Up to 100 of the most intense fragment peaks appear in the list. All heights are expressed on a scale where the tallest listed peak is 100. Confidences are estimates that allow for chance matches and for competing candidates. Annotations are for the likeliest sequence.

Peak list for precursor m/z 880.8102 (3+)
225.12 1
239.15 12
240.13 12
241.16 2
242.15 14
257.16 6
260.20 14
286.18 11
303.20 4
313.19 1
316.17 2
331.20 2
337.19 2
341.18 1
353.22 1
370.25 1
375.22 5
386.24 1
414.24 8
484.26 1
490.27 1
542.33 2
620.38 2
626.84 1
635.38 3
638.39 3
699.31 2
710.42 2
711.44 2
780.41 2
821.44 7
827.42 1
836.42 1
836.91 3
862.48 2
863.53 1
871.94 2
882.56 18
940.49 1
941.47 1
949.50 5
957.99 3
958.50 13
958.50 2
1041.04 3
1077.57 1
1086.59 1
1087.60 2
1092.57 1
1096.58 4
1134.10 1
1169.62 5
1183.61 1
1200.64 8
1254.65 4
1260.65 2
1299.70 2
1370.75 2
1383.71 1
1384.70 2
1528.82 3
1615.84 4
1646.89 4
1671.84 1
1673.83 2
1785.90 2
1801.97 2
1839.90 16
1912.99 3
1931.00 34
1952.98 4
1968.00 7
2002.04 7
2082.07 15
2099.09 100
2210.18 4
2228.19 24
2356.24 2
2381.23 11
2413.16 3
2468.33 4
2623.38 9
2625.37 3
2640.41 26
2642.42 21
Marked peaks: y2 +LK = 260.20; y3 +D = 375.22; y5 +FI = 635.38; y7 +GE = 821.44; y8 +H = 958.50; y9 +K = 1086.59; y10 +N = 1200.64; y11 +V = 1299.70; y12 +A = 1370.75; y14 +GT = 1528.82; y15 +S = 1615.84; y18 +PAF = 1931.00; y19 +A = 2002.04; y20 +P = 2099.09; y23 +IQK = 2468.33; b3 +TAI = 286.18; b4 +Q = 414.24; b5 +K = 542.33; b7 +PA = 710.42; b12 = 1169.62; b23 = 2381.23; y8-H2O = 940.49; y8-NH3 = 941.47; y10-NH3 = 1183.61; y18-H2O = 1912.99; y20-NH3 = 2082.07; y20-H2O++ = 1041.04; y21-NH3 = 2210.18; b13-H2O++ = 626.84; b18-H2O = 1801.97; a4 = 386.24; p = 2640.41; internal APA = 240.13; internal IQ = 242.15; internal QK = 257.16; internal AIQ = 313.19; internal PAF = 316.17; internal PAPA = 337.19; internal IQK = 370.25; internal PAPAF = 484.26
Top hit: TAIQKPAPAFSGTAVNKHGEFIDLK
Match confidence: secure, 99%
Other possibilities: none found
Mass error: +0.6 ppm
Protein's organism: Nematostella vectensis
Neutral mass: 2639.409 Da
Stretches of unproven order: T1-A2, P8-F10, G19-E20, F21-I22, L24-K25

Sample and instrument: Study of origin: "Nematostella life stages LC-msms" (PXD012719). Taxon: Nematostella vectensis. enzyme=trypsin. These spectra were measured on Q Exactive. Charge deconvolution was applied to those fragments whose charge was readable.